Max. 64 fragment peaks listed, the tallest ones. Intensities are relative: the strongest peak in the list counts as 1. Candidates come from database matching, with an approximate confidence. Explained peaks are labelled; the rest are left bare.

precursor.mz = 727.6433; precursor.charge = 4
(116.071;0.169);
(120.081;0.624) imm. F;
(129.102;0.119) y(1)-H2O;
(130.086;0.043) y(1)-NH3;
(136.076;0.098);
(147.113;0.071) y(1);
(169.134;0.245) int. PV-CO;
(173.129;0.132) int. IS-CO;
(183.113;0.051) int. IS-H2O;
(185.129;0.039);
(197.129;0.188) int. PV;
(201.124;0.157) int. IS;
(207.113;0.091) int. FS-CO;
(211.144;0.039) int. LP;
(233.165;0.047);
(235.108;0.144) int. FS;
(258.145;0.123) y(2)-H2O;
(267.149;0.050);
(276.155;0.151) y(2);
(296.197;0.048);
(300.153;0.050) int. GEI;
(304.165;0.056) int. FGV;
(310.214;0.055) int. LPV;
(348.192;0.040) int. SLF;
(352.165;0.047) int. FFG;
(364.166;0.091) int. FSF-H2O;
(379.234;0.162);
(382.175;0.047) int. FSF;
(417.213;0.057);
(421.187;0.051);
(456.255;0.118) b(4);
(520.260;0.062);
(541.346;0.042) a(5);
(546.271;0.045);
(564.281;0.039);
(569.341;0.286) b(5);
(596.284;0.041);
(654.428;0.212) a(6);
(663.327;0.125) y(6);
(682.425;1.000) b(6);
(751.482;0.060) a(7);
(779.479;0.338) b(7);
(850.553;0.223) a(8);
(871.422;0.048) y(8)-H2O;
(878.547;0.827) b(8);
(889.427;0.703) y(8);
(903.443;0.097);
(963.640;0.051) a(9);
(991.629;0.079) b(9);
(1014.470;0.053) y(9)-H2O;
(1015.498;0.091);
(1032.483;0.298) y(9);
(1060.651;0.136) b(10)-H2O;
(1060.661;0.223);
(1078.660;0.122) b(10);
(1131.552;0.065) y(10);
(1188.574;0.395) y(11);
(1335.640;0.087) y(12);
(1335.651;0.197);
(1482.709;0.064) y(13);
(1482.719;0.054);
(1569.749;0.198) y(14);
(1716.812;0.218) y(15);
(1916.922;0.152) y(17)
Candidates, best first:
1) LRGEILPVISLFSFFGVE[+14.0157]PEGSKDEK (0.85)
2) LRGEILPVISLFSFFGVEPE[+14.0157]GSKDEK (0.05)
PTMs: methylation on E18
Calculated monoisotopic mass: 2906.5430 Da
Error: +0.4 ppm
Protein: Chemotaxis protein CheV (cheV, P37599)
Stretches of unproven order: L1-E4, P19-E20, G21-D24

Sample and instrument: Source organism: Bacillus subtilis subsp. subtilis str. 168. Experimental condition: strain: 168. The peptides result from digestion with trypsin. MS instrument: Q Exactive.